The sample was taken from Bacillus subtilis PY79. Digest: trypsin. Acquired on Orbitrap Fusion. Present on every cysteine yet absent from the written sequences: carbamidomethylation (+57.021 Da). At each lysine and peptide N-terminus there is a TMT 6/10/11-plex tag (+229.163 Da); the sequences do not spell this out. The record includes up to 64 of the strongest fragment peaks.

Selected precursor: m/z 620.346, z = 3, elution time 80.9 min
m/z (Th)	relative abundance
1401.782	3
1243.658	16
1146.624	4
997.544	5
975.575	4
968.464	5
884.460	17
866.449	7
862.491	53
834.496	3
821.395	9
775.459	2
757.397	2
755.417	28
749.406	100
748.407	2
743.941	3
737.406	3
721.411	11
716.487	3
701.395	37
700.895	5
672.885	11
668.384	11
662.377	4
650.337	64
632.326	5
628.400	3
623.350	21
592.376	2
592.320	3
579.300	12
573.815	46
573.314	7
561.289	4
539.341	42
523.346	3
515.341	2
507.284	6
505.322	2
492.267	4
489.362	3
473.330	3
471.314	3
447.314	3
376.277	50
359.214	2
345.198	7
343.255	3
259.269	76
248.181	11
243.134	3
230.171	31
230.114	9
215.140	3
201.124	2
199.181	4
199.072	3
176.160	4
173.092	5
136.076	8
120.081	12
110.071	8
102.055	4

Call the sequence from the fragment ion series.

The precursor, m/z 620.346 with charge state 3+, has neutral mass 1858.016 Da.

y ladder, read from the C-terminal end, beginning with water plus a proton (19.018):
y1 376.277: +357.259 = K(+229.16)
y2 539.341: +163.064 = Y
y3 668.384: +129.043 = E
y4 755.417: +87.033 = S
y5 884.460: +129.043 = E
y6 997.544: +113.084 = L/I
Taking the last y ion from MH+ leaves 861.48 = a gap, left open

b ions, from the N-terminus, starting at a proton (1.007):
b1 345.198: +344.191 = D with the terminal +229.16
b2 492.267: +147.069 = F
b3 579.300: +87.033 = S
b4 650.337: +71.037 = A
b5 749.406: +99.069 = V
b6 862.491: +113.085 = L/I
b7 975.575: +113.084 = L/I

Peptide match DFSAVLLESEYK; calc. mass 1858.013 Da. The steps do not tell L from I, so the letters chosen there are not shown by the ladders.

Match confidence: 99%
Matched peaks:
749.406 b_5+
650.337 b_4+
862.491 b_6+
376.277 y_1+
539.341 y_2+
230.171 cleaved tag
755.417 y_4+
884.460 y_5+
120.081 imm F
579.300 b_3+
668.384 y_3+
721.411 a_5+
136.076 imm Y
866.449 y_5-H2O+
345.198 b_1+
997.544 y_6+
632.326 b_4-H2O+
975.575 b_7+
492.267 b_2+
102.055 imm E
561.289 b_3-H2O+
243.134 internal LE
834.496 a_6+
215.140 internal LE-CO
737.406 y_4-H2O+